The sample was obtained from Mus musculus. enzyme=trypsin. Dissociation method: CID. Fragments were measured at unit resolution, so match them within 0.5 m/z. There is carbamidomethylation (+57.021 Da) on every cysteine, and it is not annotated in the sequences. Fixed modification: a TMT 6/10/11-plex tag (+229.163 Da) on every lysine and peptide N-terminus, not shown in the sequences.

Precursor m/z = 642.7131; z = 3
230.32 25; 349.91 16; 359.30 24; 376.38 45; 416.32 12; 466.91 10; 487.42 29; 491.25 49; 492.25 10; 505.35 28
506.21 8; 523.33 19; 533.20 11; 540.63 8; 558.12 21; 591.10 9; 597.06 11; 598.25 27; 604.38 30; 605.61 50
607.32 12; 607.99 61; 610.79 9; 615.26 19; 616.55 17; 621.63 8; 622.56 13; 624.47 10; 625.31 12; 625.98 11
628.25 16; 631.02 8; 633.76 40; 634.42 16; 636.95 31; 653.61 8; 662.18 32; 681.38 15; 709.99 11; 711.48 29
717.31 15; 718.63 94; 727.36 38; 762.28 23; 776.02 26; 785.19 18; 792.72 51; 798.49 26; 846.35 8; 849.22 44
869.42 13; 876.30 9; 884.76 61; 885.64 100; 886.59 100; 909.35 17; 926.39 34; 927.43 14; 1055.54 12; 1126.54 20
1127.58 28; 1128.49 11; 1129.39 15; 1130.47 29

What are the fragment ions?
376.38 y1+ | 505.35 y2+ | 604.38 y3+ | 717.31 y4+ | 846.35 y5+ | 615.26 y9++ | 792.72 y12++ | 349.91 b4++ | 540.63 b8++ | 605.61 b9++ | 662.18 b10++ | 711.48 b11++ | 776.02 b12++ | 487.42 y2-H2O+ | 681.38 b4-NH3+ | 359.30 y1-NH3+ or y4++ | 636.95 precursor-H2O+++ | 506.21 y2+ 13C

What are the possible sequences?
IAQRPGPMELVEK
Reliability: 0.99

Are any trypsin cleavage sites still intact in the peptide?
None were missed.